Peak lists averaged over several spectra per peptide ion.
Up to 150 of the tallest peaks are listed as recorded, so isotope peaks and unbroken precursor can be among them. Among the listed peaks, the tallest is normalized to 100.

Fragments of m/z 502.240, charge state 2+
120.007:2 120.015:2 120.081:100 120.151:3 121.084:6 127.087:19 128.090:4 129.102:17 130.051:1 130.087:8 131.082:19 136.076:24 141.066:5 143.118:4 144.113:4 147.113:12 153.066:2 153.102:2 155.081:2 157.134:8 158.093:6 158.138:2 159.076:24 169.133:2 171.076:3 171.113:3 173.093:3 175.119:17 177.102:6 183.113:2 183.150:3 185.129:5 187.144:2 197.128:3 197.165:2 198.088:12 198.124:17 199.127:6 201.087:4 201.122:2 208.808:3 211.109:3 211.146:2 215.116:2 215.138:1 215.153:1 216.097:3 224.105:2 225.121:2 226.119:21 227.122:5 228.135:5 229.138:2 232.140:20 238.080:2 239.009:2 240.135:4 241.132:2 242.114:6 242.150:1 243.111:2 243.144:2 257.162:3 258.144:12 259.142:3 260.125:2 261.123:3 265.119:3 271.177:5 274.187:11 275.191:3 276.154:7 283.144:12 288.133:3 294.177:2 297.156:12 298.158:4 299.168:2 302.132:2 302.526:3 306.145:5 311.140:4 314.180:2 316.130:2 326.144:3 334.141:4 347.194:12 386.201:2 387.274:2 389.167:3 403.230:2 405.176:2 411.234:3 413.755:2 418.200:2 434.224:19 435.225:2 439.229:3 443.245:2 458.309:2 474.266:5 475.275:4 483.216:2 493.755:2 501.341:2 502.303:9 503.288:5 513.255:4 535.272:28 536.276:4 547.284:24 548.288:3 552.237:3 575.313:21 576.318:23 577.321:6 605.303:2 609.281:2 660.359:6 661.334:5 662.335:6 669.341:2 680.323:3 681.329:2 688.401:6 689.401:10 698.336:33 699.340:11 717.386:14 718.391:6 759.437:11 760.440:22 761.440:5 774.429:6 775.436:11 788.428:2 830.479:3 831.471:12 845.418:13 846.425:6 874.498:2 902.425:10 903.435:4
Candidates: {"TGFYTSAEK": "near certain"}
Modified residues: none
Theoretical neutral mass: 1002.4658 Da
Backbone bonds with an ion: 8 of 8
Peak labels: 120.081 immonium F; 121.084 immonium F M+1; 129.102 y1-H2O; 130.087 y1-NH3; 131.082 a2; 136.076 immonium Y; 141.066 b2-H2O; 147.113 y1; 159.076 b2; 242.114 int TSA-H2O; 258.144 y2-H2O; 260.125 int TSA; 276.154 y2; 288.133 b3-H2O; 306.145 b3; 347.194 y3; 389.167 int TSAE; 434.224 y4; 435.225 y4 M+1; 535.272 y5; 536.276 y5 M+1; 680.323 y6-H2O; 681.329 y6-H2O M+1; 698.336 y6; 699.340 y6 M+1; 902.425 y8; 903.435 y8 M+1

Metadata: Source species: Escherichia coli. Fragment ions were generated by HCD.